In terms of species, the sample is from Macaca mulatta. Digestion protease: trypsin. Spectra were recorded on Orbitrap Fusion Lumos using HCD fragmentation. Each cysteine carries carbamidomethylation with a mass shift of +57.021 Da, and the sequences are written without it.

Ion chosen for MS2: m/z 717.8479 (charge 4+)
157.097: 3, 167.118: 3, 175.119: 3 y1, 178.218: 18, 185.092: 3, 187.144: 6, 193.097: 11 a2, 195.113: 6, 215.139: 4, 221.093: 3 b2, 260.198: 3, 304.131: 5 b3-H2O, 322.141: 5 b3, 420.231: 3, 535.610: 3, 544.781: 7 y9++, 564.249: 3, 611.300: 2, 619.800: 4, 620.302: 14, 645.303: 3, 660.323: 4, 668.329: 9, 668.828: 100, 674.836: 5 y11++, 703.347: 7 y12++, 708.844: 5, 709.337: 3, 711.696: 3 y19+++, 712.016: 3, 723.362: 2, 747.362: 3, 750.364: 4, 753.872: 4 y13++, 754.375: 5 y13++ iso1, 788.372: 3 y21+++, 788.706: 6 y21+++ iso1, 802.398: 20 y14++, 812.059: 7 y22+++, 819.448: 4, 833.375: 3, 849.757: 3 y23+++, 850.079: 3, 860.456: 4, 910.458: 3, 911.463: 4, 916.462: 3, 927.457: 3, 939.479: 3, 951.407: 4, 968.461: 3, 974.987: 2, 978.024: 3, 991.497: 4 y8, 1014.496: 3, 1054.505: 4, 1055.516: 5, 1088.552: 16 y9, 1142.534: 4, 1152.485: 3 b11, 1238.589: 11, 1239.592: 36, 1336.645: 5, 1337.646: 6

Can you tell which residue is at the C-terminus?
R = arginine.

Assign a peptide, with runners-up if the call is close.
GYTLADN(+0.98)GKACIPTGPYPCGKQTLER (0.90)

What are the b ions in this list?
b2, b3 and b11.

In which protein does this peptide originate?
Coagulation factor X (F10, F7HM21), residues 154 to 179 (other genes whose proteins hold it: 2).

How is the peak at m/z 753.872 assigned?
Peak m/z 753.872 -> y13++: the last 13 residues (TGPYPCGKQTLER), charge 2+.